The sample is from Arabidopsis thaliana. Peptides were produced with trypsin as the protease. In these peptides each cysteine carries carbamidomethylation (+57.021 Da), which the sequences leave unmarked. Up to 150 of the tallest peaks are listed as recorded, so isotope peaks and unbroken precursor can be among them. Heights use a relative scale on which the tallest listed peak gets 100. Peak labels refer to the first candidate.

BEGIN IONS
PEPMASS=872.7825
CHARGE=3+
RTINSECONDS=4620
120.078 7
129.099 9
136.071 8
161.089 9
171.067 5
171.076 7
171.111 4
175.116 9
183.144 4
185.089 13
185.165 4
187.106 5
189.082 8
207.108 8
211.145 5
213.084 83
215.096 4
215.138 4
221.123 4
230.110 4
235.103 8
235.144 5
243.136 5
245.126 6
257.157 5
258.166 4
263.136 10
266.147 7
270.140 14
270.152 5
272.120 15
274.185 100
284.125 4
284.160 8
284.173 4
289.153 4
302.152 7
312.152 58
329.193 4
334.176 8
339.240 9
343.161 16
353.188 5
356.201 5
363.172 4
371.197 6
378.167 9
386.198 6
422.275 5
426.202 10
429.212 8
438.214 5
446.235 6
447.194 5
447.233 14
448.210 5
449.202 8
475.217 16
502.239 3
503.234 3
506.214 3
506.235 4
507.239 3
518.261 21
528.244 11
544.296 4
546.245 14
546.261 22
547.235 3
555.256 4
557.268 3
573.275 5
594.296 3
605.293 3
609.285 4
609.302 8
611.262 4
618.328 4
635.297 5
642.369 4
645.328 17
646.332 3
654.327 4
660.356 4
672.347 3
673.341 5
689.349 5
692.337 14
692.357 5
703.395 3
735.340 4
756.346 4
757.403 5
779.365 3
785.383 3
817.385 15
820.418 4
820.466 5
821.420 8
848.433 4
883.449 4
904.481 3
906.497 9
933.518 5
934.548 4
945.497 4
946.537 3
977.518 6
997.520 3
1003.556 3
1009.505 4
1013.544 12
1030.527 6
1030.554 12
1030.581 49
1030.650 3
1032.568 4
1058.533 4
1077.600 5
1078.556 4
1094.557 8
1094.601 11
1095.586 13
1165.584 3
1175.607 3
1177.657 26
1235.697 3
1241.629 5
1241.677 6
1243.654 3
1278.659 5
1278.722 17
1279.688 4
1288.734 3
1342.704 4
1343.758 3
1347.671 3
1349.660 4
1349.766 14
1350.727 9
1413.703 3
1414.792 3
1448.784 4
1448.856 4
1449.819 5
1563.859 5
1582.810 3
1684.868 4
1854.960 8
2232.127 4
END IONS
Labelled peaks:
| m/z | ion |
|---|---|
| 175.116 | y1 |
| 274.185 | y2 |
| 446.235 | y4 |
| 609.302 | y5 |
| 756.346 | y6 |
| 997.520 | y8 |
| 1094.557 | y9 |
| 1241.629 | y10 |
| 1342.704 | y11 |
| 1413.703 | y12 |
| 1684.868 | y15 |
| 1854.960 | y17 |
| 1009.505 | y18^2+ |
| 2232.127 | y20 |
| 257.157 | y2-NH3 |
| 371.197 | y3-H2O |
| 429.212 | y4-NH3 |
| 692.337 | y6-CH4SO |
| 933.518 | y8-CH4SO |
| 1448.784 | y13-CH4SO |
| 883.449 | y16-H2O^2+ |
| 171.076 | b2-H2O |
| 270.140 | b3-H2O |
| 161.089 | a2 |
| 120.078 | imm. F |
Putative peptide: TSVPDVYAVGDVATFPLKM(+15.99)YGDVR
How sure: 90%
Modified residues: oxidation on M19
Monoisotopic mass: 2615.2941 Da
Error: +12.0 ppm
Backbone bonds with an ion: 14 of 23
Source protein: Monodehydroascorbate reductase 1, peroxisomal (MDAR1, Q9LFA3)
Position in protein: 287-310
Taxon: Arabidopsis thaliana